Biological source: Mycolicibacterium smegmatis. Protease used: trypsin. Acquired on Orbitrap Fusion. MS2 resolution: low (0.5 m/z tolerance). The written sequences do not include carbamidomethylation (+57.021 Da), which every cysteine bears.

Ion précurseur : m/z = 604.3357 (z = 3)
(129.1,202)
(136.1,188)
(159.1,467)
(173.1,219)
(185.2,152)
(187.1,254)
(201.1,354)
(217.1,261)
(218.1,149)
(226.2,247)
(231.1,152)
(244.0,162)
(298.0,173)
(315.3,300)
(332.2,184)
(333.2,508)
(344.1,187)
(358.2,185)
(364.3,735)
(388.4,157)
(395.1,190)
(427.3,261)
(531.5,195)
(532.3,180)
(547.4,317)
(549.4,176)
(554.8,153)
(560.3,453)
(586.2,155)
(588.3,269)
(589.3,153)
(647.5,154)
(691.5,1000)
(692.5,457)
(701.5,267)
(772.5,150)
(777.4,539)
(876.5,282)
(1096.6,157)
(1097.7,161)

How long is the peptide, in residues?
It contains 15 residues.

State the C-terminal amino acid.
Lysine, symbol K.

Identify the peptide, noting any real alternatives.
LLHPVMPFVTETLWK
Match confidence: secure

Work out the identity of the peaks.
129.1: y1-H2O, 159.1: imm W, 231.1: b4²⁺, 315.3: y2-H2O, 333.2: y2, 364.3: b3, 395.1: b7²⁺, 547.4: y4, 560.3: b5, 691.5: b6, 692.5: b6 isotope, 777.4: y6, 876.5: y7

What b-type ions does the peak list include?
b3, b4, b5, b6 and b7.

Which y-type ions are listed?
y2, y4, y6 and y7.

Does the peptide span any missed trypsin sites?
None.